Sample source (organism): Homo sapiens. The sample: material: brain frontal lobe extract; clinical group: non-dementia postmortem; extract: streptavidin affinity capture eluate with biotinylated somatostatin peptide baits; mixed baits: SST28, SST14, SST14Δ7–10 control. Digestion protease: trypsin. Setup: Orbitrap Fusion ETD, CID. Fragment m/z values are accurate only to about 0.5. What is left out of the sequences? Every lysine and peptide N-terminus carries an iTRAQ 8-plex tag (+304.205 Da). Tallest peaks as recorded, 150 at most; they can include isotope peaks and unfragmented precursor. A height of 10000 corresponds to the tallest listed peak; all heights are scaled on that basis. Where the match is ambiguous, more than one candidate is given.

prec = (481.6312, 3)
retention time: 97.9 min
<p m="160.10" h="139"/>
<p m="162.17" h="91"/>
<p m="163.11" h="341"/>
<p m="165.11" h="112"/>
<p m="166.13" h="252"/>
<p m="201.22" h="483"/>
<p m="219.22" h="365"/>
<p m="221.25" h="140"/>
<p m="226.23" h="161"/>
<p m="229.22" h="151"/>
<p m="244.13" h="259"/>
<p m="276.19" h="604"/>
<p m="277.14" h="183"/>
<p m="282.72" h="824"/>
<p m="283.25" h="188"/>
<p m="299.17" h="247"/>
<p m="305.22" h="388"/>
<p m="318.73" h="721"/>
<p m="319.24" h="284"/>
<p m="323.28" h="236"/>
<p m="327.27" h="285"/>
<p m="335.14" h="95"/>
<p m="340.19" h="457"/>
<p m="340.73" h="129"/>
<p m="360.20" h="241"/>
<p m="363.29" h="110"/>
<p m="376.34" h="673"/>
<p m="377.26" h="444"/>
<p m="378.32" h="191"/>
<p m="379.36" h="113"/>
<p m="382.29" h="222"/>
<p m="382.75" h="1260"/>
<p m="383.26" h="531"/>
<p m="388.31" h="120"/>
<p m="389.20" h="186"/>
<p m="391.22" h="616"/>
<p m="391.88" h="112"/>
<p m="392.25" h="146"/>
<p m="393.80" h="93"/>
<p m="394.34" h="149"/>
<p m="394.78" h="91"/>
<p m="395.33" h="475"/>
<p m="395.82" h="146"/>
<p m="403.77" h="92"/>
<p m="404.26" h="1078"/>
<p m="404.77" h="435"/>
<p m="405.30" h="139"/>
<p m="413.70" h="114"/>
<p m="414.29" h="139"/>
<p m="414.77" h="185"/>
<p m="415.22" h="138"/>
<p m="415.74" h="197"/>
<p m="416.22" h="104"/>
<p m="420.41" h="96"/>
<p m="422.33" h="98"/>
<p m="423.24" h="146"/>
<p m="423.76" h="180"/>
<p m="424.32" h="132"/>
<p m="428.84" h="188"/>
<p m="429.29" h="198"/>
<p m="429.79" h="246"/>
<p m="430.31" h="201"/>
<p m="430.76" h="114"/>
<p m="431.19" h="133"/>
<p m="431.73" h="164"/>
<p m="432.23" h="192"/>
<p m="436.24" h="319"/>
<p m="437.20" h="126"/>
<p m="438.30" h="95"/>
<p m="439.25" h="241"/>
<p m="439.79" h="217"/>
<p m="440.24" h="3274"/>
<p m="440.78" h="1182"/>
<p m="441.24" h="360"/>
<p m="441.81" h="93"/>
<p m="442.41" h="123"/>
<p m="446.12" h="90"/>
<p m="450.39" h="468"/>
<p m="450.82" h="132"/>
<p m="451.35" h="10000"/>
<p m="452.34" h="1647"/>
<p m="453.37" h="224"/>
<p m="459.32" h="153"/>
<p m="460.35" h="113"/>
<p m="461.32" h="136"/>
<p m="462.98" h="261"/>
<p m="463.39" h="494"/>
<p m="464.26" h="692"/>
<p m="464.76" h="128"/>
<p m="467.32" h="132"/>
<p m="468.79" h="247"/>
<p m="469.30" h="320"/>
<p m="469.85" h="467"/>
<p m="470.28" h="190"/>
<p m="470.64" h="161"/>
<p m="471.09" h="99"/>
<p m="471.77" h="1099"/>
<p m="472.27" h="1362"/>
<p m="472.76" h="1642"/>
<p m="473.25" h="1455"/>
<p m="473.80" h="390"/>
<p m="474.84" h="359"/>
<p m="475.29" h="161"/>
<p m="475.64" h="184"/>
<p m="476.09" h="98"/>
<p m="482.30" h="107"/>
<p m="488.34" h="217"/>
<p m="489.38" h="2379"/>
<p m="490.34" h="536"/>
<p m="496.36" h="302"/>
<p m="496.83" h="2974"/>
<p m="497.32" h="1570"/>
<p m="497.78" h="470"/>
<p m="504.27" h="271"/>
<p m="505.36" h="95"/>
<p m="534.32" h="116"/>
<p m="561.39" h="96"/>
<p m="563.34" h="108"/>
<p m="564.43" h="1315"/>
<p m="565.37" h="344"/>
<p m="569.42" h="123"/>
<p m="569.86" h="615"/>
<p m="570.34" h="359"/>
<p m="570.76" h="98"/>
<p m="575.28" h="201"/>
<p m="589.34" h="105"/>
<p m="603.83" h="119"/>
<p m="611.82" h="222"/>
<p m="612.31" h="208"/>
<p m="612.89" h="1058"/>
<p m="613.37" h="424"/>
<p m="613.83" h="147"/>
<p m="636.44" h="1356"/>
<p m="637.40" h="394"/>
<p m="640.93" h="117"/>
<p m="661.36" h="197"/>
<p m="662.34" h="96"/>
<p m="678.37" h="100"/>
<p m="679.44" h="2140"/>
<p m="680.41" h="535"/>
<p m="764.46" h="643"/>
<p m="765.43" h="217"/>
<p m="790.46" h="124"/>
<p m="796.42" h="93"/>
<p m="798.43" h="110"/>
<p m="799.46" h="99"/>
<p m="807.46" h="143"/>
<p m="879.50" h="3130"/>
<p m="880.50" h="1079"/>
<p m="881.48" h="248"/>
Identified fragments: 451.35: y1, 879.50: b5, 679.44: b3, 564.43: y2, 382.75: y4^2, 880.50: b5 isotope, 282.72: y2^2, 764.46: y4, 680.41: b3 isotope, 496.36: y6^2, 765.43: y4 isotope, 439.79: y5^2
Sequence: M[Oxidation]LNSLLK (confidence 0.80) / ALFQDIK (confidence 0.10)
More than one sequence is compatible with the scan.